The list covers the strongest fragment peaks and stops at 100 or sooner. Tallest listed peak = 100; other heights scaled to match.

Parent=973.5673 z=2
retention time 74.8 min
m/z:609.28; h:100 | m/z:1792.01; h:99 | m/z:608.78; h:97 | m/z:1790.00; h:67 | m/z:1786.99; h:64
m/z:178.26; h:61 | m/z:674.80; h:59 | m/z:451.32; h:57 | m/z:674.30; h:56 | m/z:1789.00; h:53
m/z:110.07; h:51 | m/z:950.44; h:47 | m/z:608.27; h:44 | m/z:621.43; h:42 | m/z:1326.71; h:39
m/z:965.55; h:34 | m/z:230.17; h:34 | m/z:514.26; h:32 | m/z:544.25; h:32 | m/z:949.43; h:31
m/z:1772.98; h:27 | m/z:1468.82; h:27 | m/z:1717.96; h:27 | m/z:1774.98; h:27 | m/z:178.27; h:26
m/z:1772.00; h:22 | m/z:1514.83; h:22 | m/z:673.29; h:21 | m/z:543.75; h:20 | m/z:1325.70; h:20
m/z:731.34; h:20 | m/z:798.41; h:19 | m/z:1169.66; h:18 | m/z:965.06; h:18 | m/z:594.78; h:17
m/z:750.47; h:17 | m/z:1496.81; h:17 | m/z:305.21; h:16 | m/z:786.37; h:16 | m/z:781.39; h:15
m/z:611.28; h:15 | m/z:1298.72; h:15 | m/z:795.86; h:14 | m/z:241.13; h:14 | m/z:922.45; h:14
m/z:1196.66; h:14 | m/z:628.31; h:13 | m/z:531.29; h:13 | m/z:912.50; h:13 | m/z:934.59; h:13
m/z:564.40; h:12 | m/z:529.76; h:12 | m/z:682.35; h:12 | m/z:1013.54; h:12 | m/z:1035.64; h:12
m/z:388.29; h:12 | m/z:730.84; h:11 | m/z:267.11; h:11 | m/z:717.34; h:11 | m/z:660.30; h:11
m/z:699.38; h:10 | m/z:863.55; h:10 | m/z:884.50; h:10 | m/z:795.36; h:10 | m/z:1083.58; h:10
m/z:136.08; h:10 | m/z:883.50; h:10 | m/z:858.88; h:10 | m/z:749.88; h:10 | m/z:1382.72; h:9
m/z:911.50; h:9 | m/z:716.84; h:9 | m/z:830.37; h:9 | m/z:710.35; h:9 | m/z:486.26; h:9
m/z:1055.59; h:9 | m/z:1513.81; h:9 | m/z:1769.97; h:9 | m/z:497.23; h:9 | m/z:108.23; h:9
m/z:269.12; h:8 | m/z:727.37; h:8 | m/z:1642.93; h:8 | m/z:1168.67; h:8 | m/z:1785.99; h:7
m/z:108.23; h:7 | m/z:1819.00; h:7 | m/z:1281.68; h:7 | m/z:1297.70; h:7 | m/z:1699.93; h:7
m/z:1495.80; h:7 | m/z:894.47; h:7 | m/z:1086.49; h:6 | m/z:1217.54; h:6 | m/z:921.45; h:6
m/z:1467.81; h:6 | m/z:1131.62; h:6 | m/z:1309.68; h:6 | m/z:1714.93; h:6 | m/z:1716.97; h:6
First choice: REVENVAITALEGLK[TMTpro], probability 99%
Modifications: a TMTpro tag on K15
Monoisotopic mass: 1945.1169 Da
Share of listed intensity explained: 29%
Backbone bonds with an ion: 12 of 14
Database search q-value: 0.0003
From protein: Creatine kinase S-type, mitochondrial (Ckmt2, Q6P8J7)
Protein's organism: Mus musculus
Fragment matches:
* 451.32 = y1 +K[TMTpro]
* 564.40 = y2 +L
* 621.43 = y3 +G
* 750.47 = y4 +E
* 863.55 = y5 +L
* 934.59 = y6 +A
* 1035.64 = y7 +T
* 1790.00 = y14
* 514.26 = b4
* 628.31 = b5 +N
* 727.37 = b6 +V
* 798.41 = b7 +A
* 911.50 = b8 +I
* 1083.58 = b10 +TA
* 1196.66 = b11 +L
* 1325.70 = b12 +E
* 1382.72 = b13 +G
* 1495.80 = b14 +L
* 1772.00 = y14-H2O
* 1772.98 = y14-NH3
* 269.12 = b2-NH3
* 497.23 = b4-NH3
* 611.28 = b5-NH3
* 710.35 = b6-NH3
* 781.39 = b7-NH3
* 894.47 = b8-NH3
* 486.26 = a4
* 699.38 = a6
* 883.50 = a8
* 1055.59 = a10
* 1168.67 = a11
* 1297.70 = a12
* 965.06 = precursor-NH3++
* 305.21 = whole tag
* 884.50 = a8 isotope
* 965.55 = precursor-NH3++ isotope

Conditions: Derived from Mus musculus. Recorded for this sample: material: heart. The digesting enzyme was trypsin. Spectra were acquired by HCD fragmentation; the instrument was Orbitrap Fusion Lumos.